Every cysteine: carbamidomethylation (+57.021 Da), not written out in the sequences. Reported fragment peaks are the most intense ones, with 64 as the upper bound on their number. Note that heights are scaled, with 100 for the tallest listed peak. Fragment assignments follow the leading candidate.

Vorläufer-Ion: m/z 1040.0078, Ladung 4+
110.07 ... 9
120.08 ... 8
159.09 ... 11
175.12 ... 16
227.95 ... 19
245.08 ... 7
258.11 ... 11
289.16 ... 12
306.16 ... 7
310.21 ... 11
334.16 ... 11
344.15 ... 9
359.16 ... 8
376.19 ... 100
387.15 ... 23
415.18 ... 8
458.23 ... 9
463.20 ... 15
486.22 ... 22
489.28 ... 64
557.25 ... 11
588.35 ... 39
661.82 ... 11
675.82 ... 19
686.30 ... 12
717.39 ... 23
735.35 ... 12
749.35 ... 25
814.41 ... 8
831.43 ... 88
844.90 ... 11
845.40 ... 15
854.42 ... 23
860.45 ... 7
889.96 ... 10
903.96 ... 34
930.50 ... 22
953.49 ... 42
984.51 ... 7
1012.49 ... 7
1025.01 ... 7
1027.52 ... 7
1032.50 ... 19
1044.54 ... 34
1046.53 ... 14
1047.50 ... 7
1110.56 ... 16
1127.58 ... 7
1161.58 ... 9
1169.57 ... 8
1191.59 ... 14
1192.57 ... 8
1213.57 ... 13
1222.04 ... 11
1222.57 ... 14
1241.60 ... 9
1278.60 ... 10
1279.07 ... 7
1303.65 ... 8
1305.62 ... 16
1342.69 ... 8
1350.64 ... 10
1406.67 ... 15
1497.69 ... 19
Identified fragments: 175.12 is y1 +R | 289.16 is y2 +N | 376.19 is y3 +S | 489.28 is y4 +I | 588.35 is y5 +V | 717.39 is y6 +E | 831.43 is y7 +N | 930.50 is y8 +V | 1044.54 is y9 +N | 1191.59 is y10 +M[+15.9949] | 1305.62 is y11 +N | 1406.67 is y12 +T | 258.11 is b3 +AAD | 387.15 is b4 +E | 486.22 is b5 +V | 557.25 is b6 +A | 686.30 is b7 +E | 984.51 is b10 +GKL | 1213.57 is b12 +ND | 1350.64 is b13 +H | 675.82 is b13^2+ | 1497.69 is b14 +F | 749.35 is b14^2+ | 854.42 is b16^2+ +PL | 903.96 is b17^2+ +V | 953.49 is b18^2+ +V | 1046.53 is b19^2+ +W | 1110.56 is b20^2+ +Q | 359.16 is y3-NH3 | 814.41 is y7-NH3 | 1027.52 is y9-NH3 | 1127.58 is y10-CH4SO | 245.08 is internal DE | 310.21 is internal PLV | 344.15 is internal DEV | 415.18 is internal ADEV | 110.07 is imm H | 120.08 is imm F | 159.09 is imm W
ID: AADEVAEGKLNDHFPLVVWQTGSGTQTNM[+15.9949]NVNEVISNR - 0.99
Modified residues: oxidation on M29; Calculated mass: 4155.9920 Da; Mass error: +2.4 ppm; Share of listed intensity explained: 76%; Residues whose order the peaks leave open: A1-D3, G8-L10, N11-D12, P15-L16, T21-Q26

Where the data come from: Species in the dataset: Mus musculus and Heterocephalus glaber. Recorded for this sample: extract: in-gel tryptic digest. The enzyme used for digestion was trypsin. Tandem mass spectra were obtained on Orbitrap Exploris 480 by means of HCD fragmentation.